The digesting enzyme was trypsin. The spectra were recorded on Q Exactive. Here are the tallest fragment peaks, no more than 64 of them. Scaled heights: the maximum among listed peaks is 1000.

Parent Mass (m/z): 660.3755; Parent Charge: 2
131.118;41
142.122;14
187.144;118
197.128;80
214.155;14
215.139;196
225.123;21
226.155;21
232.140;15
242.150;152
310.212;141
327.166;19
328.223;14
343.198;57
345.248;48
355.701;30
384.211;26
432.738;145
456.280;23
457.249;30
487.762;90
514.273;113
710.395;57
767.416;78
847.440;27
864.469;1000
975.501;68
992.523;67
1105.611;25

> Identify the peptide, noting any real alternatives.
{"ITIQPGPVGPQGR": 0.99}

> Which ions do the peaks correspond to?
232.140	y(2)
457.249	y(4)
514.273	y(5)
710.395	y(7)
355.701	y(7)++
767.416	y(8)
384.211	y(8)++
864.469	y(9)
432.738	y(9)++
992.523	y(10)
1105.611	y(11)
215.139	b(2)
328.223	b(3)
456.280	b(4)
847.440	y(9)-NH3
975.501	y(10)-NH3
197.128	b(2)-H2O
310.212	b(3)-H2O
187.144	a(2)
214.155	IQ-CO internal
242.150	IQ internal
343.198	TIQ internal

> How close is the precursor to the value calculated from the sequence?
Taking 660.3751 as the calculated m/z, the error equals +0.5 ppm.